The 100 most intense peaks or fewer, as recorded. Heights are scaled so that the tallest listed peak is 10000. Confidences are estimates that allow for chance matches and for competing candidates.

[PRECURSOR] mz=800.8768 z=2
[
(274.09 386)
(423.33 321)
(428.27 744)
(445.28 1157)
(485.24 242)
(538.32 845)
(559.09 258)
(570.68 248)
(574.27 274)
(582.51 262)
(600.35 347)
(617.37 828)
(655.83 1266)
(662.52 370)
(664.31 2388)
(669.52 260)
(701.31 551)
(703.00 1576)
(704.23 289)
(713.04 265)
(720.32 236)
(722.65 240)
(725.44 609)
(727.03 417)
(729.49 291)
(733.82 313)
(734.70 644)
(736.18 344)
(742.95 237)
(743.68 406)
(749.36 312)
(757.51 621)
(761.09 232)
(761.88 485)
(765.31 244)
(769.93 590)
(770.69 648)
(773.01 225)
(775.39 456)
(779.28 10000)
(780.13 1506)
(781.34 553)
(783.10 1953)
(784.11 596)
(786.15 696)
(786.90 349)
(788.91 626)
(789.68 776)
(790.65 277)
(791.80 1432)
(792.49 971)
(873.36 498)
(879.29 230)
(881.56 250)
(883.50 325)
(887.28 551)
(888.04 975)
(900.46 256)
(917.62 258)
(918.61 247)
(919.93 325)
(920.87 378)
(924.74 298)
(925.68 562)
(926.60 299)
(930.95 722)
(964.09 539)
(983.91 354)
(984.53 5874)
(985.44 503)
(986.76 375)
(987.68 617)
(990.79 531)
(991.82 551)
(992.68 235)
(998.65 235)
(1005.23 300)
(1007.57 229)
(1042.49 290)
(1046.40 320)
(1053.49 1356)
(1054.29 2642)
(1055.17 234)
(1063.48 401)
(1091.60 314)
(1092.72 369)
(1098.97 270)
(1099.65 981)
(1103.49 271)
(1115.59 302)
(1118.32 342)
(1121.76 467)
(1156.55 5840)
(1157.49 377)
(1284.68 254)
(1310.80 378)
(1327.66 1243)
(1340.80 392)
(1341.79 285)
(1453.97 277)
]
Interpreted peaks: 423.33 y3 +YLK, 538.32 y4 +D, 701.31 y5 +Y, 984.53 y7 +PW, 1099.65 y8 +D, 1156.55 y9 +G, 1327.66 y10 +K(carb), 664.31 y10(2+), 274.09 b2 +SW, 445.28 b3 +K(carb), 617.37 b5 +GD, 900.46 b7 +PW, 1063.48 b8 +Y, 428.27 b3-NH3, 485.24 b4-NH3, 600.35 b5-NH3, 883.50 b7-NH3, 1046.40 b8-NH3, 791.80 parent-H2O(2+), 985.44 y7 13C, 1157.49 y9 13C
Best hit: SWK(carb)GDPWYDYLK
Estimated confidence: 0.90
Alternative assignments: none in contention
Formula: C77H101N17O21 | Calculated monoisotopic mass: 1599.7358 Da | Matched intensity: 34% | From protein: Probable siderophore-binding lipoprotein YfiY (yfiY, O31567) | Position in protein: 81-92 | Order not fixed by the main ion series: S1-W2, P6-W7, Y10-K12

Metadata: Sample origin: Bacillus subtilis subsp. subtilis str. 168. Recorded for this sample: strain: 168 trp+; material: cells; extract: Lys-C digest; method: LTQ Orbitrap Elite, CID. Fragmentation used: CID. Expect fragment mass errors of up to 0.5 m/z.